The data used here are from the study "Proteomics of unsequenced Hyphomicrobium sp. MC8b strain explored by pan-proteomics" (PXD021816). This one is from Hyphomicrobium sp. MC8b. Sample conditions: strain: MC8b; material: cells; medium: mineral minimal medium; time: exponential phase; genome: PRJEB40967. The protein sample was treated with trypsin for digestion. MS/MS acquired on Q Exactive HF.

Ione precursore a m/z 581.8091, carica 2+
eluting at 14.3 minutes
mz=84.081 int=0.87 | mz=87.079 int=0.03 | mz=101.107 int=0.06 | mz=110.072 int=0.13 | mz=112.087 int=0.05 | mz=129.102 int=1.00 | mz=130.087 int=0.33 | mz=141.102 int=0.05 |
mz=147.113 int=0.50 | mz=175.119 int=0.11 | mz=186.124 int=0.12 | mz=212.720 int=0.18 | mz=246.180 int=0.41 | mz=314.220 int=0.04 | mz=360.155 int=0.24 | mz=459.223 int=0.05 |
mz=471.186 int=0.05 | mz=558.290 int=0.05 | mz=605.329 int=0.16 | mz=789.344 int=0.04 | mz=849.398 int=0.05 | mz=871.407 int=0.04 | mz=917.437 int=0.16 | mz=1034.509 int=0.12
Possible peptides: {"KGKDEPFDVK": "confident, 99%"}
Mods: none | Molecular formula: C52H83N13O17 | Error: +0.6 ppm | Share of listed intensity explained: 86% | Backbone bonds with an ion: 6 of 9 | From protein: C-terminal processing peptidase-3. Serine peptidase. MEROPS family S41A (SAMN04488557_3628, A0A1I7NU60) | Location: 173-182 | Stretches of unproven order: D4-E5, P6-D8
Ion assignments:
129.102  y1-H2O
84.081  imm K-NH3
147.113  y1
246.180  y2
130.087  y1-NH3
360.155  PFD internal
917.437  b8
605.329  y5
186.124  b2
1034.509  y9
101.107  a1
558.290  b5
849.398  y7
459.223  b8++
314.220  b3